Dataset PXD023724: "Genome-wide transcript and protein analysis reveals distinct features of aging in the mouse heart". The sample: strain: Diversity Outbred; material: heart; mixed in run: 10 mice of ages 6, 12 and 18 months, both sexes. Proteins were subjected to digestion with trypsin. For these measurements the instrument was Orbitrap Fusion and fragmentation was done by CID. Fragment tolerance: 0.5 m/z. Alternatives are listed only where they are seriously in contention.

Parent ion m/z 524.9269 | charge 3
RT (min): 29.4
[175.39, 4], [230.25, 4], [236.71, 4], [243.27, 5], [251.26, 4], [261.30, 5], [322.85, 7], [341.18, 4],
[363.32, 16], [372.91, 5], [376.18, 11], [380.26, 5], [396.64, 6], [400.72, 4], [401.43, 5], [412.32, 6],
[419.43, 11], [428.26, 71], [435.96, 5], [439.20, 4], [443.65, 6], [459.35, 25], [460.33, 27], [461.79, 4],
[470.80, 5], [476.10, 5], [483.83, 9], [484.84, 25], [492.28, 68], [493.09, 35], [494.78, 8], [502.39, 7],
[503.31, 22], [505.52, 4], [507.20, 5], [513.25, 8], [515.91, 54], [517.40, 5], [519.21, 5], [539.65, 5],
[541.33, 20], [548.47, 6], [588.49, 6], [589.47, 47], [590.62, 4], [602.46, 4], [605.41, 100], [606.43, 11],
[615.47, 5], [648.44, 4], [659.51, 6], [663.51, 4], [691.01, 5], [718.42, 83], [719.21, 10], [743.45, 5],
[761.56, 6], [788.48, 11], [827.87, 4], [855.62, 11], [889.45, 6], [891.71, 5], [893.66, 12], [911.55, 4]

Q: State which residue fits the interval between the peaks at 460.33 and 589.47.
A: The gap comes to 129.14. The residue that fits is glutamate (E), residue mass 129.04.

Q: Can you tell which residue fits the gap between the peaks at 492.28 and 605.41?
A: Observed 113.13, residue mass 113.08, matched to leucine or isoleucine (L/I).

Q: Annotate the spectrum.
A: y3 (363.32), y4 (492.28), y5 (605.41), y7 (855.62), b2 (460.33), b3 (589.47), b6²⁺ (484.84), b7²⁺ (541.33), y8-H2O²⁺ (483.83), b5-H2O²⁺ or y7-H2O²⁺ (419.43), b5²⁺ or y7²⁺ (428.26), b4 or y6 (718.42), b3 isotope (590.62), y5 isotope (606.43)

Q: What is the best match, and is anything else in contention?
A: (+229.16)-DDEEHLLETSR
Probability correct: 99%
Not ruled out: none found

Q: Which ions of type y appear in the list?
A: y3, y4, y5 and y7.